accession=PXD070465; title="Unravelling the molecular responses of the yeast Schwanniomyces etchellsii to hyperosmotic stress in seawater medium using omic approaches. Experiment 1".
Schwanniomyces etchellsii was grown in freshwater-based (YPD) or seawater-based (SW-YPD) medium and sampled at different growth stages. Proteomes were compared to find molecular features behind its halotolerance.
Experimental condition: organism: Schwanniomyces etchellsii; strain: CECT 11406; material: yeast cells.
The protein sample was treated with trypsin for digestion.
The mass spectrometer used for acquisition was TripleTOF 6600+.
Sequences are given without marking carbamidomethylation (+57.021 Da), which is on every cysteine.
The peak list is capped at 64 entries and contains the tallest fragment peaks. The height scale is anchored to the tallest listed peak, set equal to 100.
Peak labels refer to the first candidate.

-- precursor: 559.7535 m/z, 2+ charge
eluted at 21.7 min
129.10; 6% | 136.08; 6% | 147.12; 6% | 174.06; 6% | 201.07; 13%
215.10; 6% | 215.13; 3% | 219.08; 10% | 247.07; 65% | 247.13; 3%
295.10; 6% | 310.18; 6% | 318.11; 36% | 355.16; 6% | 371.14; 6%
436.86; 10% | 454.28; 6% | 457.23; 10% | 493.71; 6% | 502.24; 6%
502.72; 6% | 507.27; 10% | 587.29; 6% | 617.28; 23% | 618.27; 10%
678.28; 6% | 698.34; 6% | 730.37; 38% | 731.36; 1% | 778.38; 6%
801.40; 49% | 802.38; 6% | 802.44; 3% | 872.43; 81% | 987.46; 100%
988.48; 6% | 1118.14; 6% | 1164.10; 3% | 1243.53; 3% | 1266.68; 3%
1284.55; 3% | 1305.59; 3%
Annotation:
- 310.18: y2
- 617.28: y4
- 730.37: y5
- 801.40: y6
- 872.43: y7
- 987.46: y8
- 247.07: b2
- 318.11: b3
- 502.24: b5
- 371.14: b4-H2O
- 219.08: a2
Top hit: MDAALCFYK
Est. probability: 99%
Calculated mass: 1117.4936 Da
Precursor mass error: -1.1 ppm
Share of listed intensity explained: 69%
Backbone bonds with an ion: 6 of 8
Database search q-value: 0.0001
Precursor neutral mass: 1117.492 Da